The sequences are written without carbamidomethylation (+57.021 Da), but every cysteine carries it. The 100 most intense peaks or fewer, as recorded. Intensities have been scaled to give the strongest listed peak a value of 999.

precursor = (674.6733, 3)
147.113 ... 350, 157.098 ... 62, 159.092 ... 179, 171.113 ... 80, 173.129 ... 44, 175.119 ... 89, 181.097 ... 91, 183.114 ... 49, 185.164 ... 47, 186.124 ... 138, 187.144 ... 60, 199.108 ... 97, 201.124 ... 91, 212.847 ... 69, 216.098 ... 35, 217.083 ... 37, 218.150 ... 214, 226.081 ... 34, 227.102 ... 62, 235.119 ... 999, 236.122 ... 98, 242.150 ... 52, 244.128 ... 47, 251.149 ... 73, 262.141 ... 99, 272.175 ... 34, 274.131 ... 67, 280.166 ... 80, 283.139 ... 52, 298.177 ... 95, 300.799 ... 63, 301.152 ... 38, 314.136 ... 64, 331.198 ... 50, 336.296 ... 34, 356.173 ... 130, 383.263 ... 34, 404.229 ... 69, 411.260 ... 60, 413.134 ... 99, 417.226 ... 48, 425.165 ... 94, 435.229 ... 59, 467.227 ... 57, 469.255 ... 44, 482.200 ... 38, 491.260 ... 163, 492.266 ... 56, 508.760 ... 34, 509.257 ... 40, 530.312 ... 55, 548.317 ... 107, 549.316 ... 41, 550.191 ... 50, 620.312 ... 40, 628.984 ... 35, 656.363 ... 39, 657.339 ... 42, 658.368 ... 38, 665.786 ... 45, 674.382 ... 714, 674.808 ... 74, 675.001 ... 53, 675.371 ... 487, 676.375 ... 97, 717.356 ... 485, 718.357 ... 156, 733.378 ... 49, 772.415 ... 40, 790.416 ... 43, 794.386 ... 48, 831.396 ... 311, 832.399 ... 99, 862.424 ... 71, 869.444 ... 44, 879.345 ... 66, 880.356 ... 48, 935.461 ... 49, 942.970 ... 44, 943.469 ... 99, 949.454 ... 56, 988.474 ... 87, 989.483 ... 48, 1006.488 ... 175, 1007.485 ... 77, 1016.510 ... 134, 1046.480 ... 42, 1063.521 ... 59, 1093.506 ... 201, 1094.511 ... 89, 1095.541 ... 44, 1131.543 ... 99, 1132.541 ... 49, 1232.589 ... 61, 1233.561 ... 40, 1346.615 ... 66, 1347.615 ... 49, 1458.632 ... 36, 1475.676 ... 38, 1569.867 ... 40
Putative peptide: HPTVLQNTDGKNPESWAK (almost certain, 99%)
Chemical formula: C88H136N26O29; Precursor mass error: +0.7 ppm; Intensity explained: 60%; Cleavages seen: 16 of 17; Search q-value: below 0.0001; Order taken from the database: T3-V4
Peak identities:
235.119 b2
717.356 y6
147.113 y1
831.396 y7
218.150 y2
159.092 imm. W
1006.488 b9
491.260 y4
718.357 y6 M+1
186.124 GK internal
1016.510 y9
548.317 b5
1131.543 y10
943.469 y17^2+ M+1
832.399 y7 M+1
236.122 b2 M+1
199.108 PT internal
298.177 PTV internal
201.124 y2-17
181.097 PT-18 internal
988.474 b9-18
171.113 PT-28 internal
280.166 PTV-18 internal
1007.485 b9 M+1
404.229 y3
1346.615 y12
314.136 PES internal
227.102 PE internal
1232.589 y11
411.260 PTVL internal
1063.521 b10
435.229 b4
492.266 y4 M+1
530.312 b5-18
242.150 LQ internal
1347.615 y12 M+1
1132.541 y10 M+1
794.386 y14^2+
417.226 b4-18
989.483 b9-18 M+1
942.970 y17^2+
790.416 b7
1046.480 b10-17
549.316 b5 M+1
620.312 y5
509.257 y9^2+ M+1
772.415 b7-18
301.152 DGK internal
658.368 b6-18
217.083 TD internal
216.098 NT internal
628.984 y17^3+
508.760 y9^2+

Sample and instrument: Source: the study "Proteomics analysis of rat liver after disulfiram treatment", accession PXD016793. This sample is of Rattus norvegicus origin. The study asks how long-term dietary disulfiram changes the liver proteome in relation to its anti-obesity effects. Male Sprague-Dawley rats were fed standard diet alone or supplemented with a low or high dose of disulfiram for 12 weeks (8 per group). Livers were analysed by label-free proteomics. The sample: strain: Sprague-Dawley; material: liver; treatment: none (standard diet alone); dose: 0 mg/kg body weight; medium: standard diet; time: 12 weeks. Digestion of the proteins employed trypsin. The mass spectrometer used was Q Exactive, with HCD as the fragmentation method.